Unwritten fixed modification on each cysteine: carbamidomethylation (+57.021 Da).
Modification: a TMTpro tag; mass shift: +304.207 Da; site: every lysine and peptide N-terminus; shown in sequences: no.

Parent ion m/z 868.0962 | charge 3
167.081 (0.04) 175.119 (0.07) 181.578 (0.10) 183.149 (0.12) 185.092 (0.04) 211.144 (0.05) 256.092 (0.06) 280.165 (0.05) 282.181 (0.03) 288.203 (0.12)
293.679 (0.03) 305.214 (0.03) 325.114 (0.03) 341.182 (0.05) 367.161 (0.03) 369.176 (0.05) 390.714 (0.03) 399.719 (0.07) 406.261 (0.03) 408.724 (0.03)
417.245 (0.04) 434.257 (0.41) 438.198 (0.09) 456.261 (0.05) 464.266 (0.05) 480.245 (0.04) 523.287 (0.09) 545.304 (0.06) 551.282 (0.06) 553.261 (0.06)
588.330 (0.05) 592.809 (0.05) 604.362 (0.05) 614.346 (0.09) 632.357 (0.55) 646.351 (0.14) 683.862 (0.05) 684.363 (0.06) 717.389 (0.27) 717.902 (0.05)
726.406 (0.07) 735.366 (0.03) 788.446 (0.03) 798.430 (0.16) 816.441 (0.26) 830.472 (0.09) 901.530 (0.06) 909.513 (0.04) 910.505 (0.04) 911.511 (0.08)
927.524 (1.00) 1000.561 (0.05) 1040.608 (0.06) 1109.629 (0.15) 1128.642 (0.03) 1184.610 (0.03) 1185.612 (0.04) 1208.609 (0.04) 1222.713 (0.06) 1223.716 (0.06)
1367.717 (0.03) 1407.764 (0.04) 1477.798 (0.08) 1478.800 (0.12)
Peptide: EPTPSIAS[+79.9663]DIS[+79.9663]LPIATQELR
Est. probability: 0.95
PTMs: phosphorylation on S8 and phosphorylation on S11
Calculated monoisotopic mass: 2601.2665 Da
Share of listed intensity explained: 73%
Backbone bonds with an ion: 13 of 19
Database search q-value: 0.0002
Organism: Mus musculus
Order taken from the database: P2-T3, P4-S5, I6-A7, S8-S11
Matched peaks:
* 927.524 = y8
* 632.357 = b3
* 434.257 = b1
* 717.389 = y6
* 816.441 = b5
* 798.430 = b5-H2O
* 1109.629 = y10-H3PO4
* 646.351 = y5
* 183.149 = int. LP-CO
* 288.203 = y2
* 614.346 = b3-H2O
* 830.472 = y7
* 911.511 = b6-H2O
* 175.119 = y1
* 1223.716 = y11-H3PO4 iso1
* 545.304 = y4
* 1040.608 = y9
* 1222.713 = y11-H3PO4
* 1000.561 = b7
* 211.144 = int. LP
* 604.362 = a3
* 464.266 = y8 2+
* 167.081 = int. PS-H2O
* 417.245 = y3
* 910.505 = y8-NH3
* 1185.612 = b9-H3PO4 iso1
* 909.513 = y8-H2O
* 185.092 = int. PS
* 1184.610 = b9-H3PO4
* 788.446 = a5
* 282.181 = int. PIA
* 305.214 = intact tag
* 406.261 = a1

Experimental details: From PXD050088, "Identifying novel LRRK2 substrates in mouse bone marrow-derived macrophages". The material is from Mus musculus. Sample details: material: bone marrow-derived macrophages. Cleaved with trypsin. Setup: Orbitrap Eclipse, HCD.